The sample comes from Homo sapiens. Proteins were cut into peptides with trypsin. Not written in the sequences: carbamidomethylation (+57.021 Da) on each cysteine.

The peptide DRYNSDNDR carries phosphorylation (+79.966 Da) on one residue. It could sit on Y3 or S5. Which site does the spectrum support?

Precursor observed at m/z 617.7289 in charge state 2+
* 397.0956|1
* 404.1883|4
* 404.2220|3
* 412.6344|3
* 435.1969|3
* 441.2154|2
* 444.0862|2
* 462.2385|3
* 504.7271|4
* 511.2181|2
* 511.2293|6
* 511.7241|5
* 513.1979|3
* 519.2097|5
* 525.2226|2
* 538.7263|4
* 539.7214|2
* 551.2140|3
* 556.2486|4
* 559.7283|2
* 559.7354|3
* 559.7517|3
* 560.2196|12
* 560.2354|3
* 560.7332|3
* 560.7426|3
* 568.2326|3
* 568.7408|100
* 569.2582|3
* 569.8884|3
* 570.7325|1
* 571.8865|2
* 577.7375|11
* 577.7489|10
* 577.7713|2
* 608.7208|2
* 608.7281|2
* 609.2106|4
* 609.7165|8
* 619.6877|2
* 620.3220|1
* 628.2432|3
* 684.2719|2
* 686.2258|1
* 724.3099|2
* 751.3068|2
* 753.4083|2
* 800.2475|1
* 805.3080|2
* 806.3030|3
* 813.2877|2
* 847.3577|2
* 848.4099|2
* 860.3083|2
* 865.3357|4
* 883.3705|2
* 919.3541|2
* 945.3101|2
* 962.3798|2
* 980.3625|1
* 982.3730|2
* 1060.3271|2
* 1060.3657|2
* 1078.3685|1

Site: S5. Peptide: DRYNS[Phospho]DNDR. Take b3 at 435.1969, y5 at 686.2258 and y6 at 800.2475: this evidence fits S5 and not Y3.

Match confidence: 0.98
Peak annotations:
404.1883 → y3
435.1969 → b3
511.2293 → y8-H3PO4++
519.2097 → y4
551.2140 → y8-H2O++
560.2196 → y8++
568.7408 → precursor-H3PO4++
608.7208 → precursor-H2O++
609.2106 → precursor-NH3++
686.2258 → y5
800.2475 → y6
865.3357 → y7-H3PO4
945.3101 → b7
1060.3271 → b8